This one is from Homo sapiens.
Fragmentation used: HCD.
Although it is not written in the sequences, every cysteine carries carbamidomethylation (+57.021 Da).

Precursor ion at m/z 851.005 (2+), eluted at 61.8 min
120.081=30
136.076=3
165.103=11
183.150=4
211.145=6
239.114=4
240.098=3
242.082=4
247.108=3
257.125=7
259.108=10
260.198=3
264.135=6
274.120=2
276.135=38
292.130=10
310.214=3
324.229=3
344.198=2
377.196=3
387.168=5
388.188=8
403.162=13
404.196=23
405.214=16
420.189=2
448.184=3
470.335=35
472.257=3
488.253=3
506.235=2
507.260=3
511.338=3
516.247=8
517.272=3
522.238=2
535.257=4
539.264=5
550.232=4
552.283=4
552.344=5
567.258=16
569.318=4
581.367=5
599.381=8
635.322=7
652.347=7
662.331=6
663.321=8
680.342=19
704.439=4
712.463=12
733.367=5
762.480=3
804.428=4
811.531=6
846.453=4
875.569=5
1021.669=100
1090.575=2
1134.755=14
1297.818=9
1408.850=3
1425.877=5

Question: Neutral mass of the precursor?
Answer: 1699.995 Da [(m/z − 1.00728) × 2].

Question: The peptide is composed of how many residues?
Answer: Number of residues: 14.

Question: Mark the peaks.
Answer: 260.198 = y2 +IK, 470.335 = y4 +PL, 599.381 = y5 +E, 712.463 = y6 +I, 811.531 = y7 +V, 1021.669 = y9 +PL, 511.338 = y9^2, 1134.755 = y10 +L, 1297.818 = y11 +Y, 1425.877 = y12 +Q, 276.135 = b2 +FQ, 404.196 = b3 +Q, 567.258 = b4 +Y, 680.342 = b5 +L, 581.367 = y5-18, 1408.850 = y12-17, 704.439 = y12-18^2, 259.108 = b2-17, 387.168 = b3-17, 550.232 = b4-17, 662.331 = b5-18, 663.321 = b5-17, 539.264 = a4, 652.347 = a5, 183.150 = internal LP-28, 211.145 = internal LP, 257.125 = internal QQ, 264.135 = internal QY-28, 292.130 = internal QY, 310.214 = internal PLV, 324.229 = internal LPL, 405.214 = internal QYL, 420.189 = internal QQY, 552.344 = internal PLVIE, 120.081 = imm(F), 136.076 = imm(Y)

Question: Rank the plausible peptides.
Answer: FQQYLPLVIEPLIK (99%)

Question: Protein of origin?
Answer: Ran-binding protein 6 (RANBP6, O60518), residues 627 to 640.

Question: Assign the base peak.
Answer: At m/z 1021.669: y9, corresponding to the last 9 residues (PLVIEPLIK), charge 1+.

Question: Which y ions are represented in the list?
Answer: y2, y4, y5, y6, y7, y9, y10, y11 and y12.